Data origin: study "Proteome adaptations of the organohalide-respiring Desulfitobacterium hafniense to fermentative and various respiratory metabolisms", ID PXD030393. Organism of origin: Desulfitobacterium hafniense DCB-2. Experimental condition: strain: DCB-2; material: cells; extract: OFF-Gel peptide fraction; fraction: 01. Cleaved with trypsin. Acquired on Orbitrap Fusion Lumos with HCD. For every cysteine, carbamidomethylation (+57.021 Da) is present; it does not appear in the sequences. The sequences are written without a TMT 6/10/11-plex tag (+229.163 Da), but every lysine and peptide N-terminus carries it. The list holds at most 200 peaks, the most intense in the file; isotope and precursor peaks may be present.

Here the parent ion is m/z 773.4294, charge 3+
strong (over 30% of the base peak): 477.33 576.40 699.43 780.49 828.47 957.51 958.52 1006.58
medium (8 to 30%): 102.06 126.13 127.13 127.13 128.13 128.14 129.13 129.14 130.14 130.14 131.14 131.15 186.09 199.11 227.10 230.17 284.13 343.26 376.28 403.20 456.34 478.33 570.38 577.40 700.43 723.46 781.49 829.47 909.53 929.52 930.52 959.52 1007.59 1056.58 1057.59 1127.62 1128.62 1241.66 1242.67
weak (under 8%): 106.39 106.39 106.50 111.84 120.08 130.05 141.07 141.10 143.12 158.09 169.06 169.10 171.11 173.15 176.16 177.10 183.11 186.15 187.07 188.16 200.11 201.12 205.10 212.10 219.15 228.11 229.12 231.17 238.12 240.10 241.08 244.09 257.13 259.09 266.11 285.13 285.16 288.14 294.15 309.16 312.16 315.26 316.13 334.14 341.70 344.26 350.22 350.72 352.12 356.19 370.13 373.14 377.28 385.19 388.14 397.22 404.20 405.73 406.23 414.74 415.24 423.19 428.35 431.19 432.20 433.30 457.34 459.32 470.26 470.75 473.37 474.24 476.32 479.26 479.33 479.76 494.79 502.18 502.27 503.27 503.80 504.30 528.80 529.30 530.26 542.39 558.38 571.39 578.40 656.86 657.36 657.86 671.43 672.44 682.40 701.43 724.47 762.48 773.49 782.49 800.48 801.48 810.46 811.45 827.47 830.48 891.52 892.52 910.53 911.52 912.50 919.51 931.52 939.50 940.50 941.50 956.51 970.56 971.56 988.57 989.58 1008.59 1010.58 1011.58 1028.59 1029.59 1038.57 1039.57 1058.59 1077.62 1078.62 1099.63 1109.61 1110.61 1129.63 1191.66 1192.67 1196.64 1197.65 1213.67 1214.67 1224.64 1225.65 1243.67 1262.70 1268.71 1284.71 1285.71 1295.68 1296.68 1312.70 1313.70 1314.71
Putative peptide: LLNEEEVANAPEGFVTK, 0.99
Formula: C98[13C]8H170N22[15N]2O33
Intensity explained: 91%
Bonds covered: 16 of 16
Protein: Pyruvate:ferredoxin oxidoreductase (Dhaf_0054, B8FY18)
Location: 710-726
Precursor neutral mass: 2317.266 Da
Residues the ladder does not order: none
Matched peaks:
  957.51 b6
  477.33 y2
  958.52 b6 13C
  828.47 b5
  1006.58 y7
  699.43 b4
  576.40 y3
  780.49 y5
  376.28 y1
  230.17 whole tag
  1007.59 y7 13C
  1056.58 b7
  570.38 b3
  284.13 int. PEG
  829.47 b5 13C
  227.10 int. PE
  456.34 b2
  343.26 b1
  929.52 a6
  199.11 int. PE-CO
  1127.62 b8
  781.49 y5 13C
  1057.59 b7 13C
  909.53 y6
  478.33 y2 13C
  700.43 b4 13C
  723.46 y4
  129.13 reporter
  130.14 reporter
  1241.66 b9
  128.13 reporter
  129.14 reporter
  102.06 immonium E
  130.14 reporter
  127.13 reporter
  131.14 reporter
  127.13 reporter
  1128.62 b8 13C
  186.09 int. AN
  577.40 y3 13C
  959.52 b6 13C2
  131.15 reporter
  1242.67 b9 13C
  128.14 reporter
  930.52 a6 13C
  126.13 reporter
  800.48 a5
  431.19 int. PEGF
  671.43 a4
  910.53 y6 13C
  259.09 int. EE
  315.26 a1
  1008.59 y7 13C2
  571.39 b3 13C
  241.08 int. EE-H2O
  1312.70 b10
  939.50 b6-H2O
  1028.59 a7
  120.08 immonium F
  724.47 y4 13C
  257.13 int. ANA
  891.52 y6-H2O
  1313.70 b10 13C
  503.80 y7^2+
  457.34 b2 13C
  377.28 y1 13C
  801.48 a5 13C
  1029.59 a7 13C
  830.48 b5 13C2
  1077.62 y8
  1038.57 b7-H2O
  1058.59 b7 13C2
  504.30 y7^2+ 13C
  672.44 a4 13C
  285.16 int. VAN
  988.57 y7-H2O
  285.13 int. PEG 13C
  158.09 int. AN-CO
  344.26 b1 13C
  530.26 int. PEGFV
  201.12 int. VT
  1129.63 b8 13C2
  183.11 int. VT-H2O
  892.52 y6-H2O 13C
  782.49 y5 13C2
  1191.66 y9
  177.10 int. GF-CO
  1243.67 b9 13C2
  1213.67 a9
  169.06 int. EG-H2O
  432.20 int. PEGF 13C
  228.11 int. PE 13C
  428.35 a2
  171.11 int. VA
  1039.57 b7-H2O 13C
  231.17 whole tag 13C
  1078.62 y8 13C
  459.32 y2-H2O
  356.19 int. VANA
  266.11 int. PEG-H2O
  542.39 a3
  334.14 int. EGF
  169.10 int. AP
  989.58 y7-H2O 13C
  811.45 b5-NH3
  682.40 b4-NH3
  1192.67 y9 13C
  200.11 int. PE-CO 13C
  141.10 int. AP-CO
  1224.64 b9-NH3
  1214.67 a9 13C
  187.07 int. EG
  370.13 int. EEE-H2O
  701.43 b4 13C2
  1295.68 b10-NH3
  810.46 b5-H2O
  1314.71 b10 13C2
  205.10 int. GF
  578.40 y3 13C2
  316.13 int. EGF-H2O
  558.38 y3-H2O
  143.12 int. VA-CO
  1225.65 b9-NH3 13C
  931.52 a6 13C2
  244.09 int. NE
  494.79 y7-H2O^2+
  479.33 y2 13C2
  1109.61 b8-H2O
  502.18 int. NEEE
  1284.71 a10
  229.12 int. EV
  388.14 int. EEE
  762.48 y5-H2O
  373.14 int. NEE
  1296.68 b10-NH3 13C
  1285.71 a10 13C
  1262.70 y10
  1099.63 a8
  1110.61 b8-H2O 13C